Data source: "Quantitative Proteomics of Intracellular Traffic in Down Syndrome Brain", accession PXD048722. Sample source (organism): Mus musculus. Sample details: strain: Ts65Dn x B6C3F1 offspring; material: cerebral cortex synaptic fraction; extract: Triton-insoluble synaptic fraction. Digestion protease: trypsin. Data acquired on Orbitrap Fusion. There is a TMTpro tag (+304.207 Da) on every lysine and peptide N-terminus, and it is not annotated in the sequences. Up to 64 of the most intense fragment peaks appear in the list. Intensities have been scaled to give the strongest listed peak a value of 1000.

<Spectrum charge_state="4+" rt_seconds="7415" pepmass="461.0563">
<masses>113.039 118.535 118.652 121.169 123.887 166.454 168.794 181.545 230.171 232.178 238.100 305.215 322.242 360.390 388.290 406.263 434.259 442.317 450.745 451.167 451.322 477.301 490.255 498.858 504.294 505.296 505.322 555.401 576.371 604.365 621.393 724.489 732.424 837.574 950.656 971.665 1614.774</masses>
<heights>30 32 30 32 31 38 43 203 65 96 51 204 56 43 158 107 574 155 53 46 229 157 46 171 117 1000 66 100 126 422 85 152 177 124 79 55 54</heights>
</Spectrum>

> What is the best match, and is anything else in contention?
EAVQLLKK, confident, 99%

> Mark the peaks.
m/z 451.322: y(1)
m/z 442.317: y(2)++
m/z 498.858: y(3)++
m/z 555.401: y(4)++
m/z 434.259: b(1)
m/z 505.296: b(2)
m/z 604.365: b(3)
m/z 732.424: b(4)
m/z 406.263: a(1)
m/z 477.301: a(2)
m/z 576.371: a(3)
m/z 305.215: whole tag